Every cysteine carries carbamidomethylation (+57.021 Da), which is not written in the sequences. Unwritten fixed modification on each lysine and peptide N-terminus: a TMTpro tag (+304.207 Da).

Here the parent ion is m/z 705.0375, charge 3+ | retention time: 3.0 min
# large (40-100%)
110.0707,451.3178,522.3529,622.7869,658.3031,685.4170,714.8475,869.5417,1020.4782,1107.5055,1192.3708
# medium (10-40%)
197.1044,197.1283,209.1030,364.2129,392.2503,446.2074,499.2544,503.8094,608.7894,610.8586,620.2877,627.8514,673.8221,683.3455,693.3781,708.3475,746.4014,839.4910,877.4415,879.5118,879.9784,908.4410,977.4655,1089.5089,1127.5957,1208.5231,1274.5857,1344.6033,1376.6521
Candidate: STAEPDDSHALYAK (prob. 99%)
Chemical formula: C80[13C]14H147N19[15N]4O31 | Error: -3.7 ppm | Matched intensity: 52% | Bonds covered: 9 of 13 | Organism: Homo sapiens | Measured neutral mass: 2112.091 Da | Order not shown by the fragments: T2-E4, P5-D7
Ion assignments: 110.0707 -> imm. H; 209.1030 -> int HA; 392.2503 -> b1; 451.3178 -> y1; 503.8094 -> y6^2; 522.3529 -> y2; 622.7869 -> b9^2; 658.3031 -> b10^2; 685.4170 -> y3; 693.3781 -> b4; 714.8475 -> b11^2; 869.5417 -> y5; 1020.4782 -> b7; 1089.5089 -> b8-H2O; 1107.5055 -> b8

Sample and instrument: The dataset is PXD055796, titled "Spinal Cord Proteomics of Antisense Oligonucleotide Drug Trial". This one is from Homo sapiens. Recorded for this sample: run type: fraction series; material: spinal cord tissue; extract: high-pH reversed-phase peptide fraction; fraction: 56. Digested with trypsin. Spectra were acquired by HCD fragmentation; the instrument was Orbitrap Astral.